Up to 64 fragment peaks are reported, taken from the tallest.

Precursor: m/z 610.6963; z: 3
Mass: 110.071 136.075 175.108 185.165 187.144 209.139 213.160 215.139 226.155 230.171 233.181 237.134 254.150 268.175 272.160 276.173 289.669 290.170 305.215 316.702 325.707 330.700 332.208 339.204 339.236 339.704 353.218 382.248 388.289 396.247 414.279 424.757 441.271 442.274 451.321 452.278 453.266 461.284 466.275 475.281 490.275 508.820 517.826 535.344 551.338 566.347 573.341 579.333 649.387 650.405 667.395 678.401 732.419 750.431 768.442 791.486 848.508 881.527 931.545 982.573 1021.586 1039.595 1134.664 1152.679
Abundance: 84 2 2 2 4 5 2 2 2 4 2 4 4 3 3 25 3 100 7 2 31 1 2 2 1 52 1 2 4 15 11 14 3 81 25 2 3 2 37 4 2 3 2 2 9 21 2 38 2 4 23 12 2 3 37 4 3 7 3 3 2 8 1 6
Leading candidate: (tmtpro)-HHVLGTITTDK(tmtpro) (0.99)
Modifications: a TMTpro tag on the N-terminus and a TMTpro tag on K11 | Intensity explained: 86% | Bonds covered: 10 of 10 | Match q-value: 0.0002 | Measured neutral mass: 1829.067 Da
Assignments: b2 2+ (290.170); immonium H (110.071); b1 (442.274); b3 2+ (339.704); b2 (579.333); y4 (768.442); b6-H2O 2+ (466.275); y1 (451.321); y3 (667.395); y2 (566.347); b4 2+ (396.247); b5 2+ (424.757); b3 (678.401); a1 (414.279); a2 (551.338); y7 (1039.595); cleaved tag (305.215); y5 (881.527); y8 (1152.679); int HV-CO (209.139); b6 2+ (475.281); b4 (791.486); a3 (650.405); int TI-CO (187.144); int HV (237.134); int LGT-H2O (254.150); b6-H2O (931.545); y5 2+ (441.271); int LGT (272.160); y6 (982.573); y4-H2O (750.431); b5 (848.508); b8-H2O 2+ (573.341); int VL-CO (185.165); int VL (213.160); int TI (215.139); y7-H2O (1021.586); y3-H2O (649.387); b3-H2O 2+ (330.700); y8-H2O (1134.664)

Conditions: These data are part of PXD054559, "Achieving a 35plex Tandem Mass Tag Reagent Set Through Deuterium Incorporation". The sample derives from Homo sapiens. The digest was prepared with trypsin. The fragments were produced by HCD.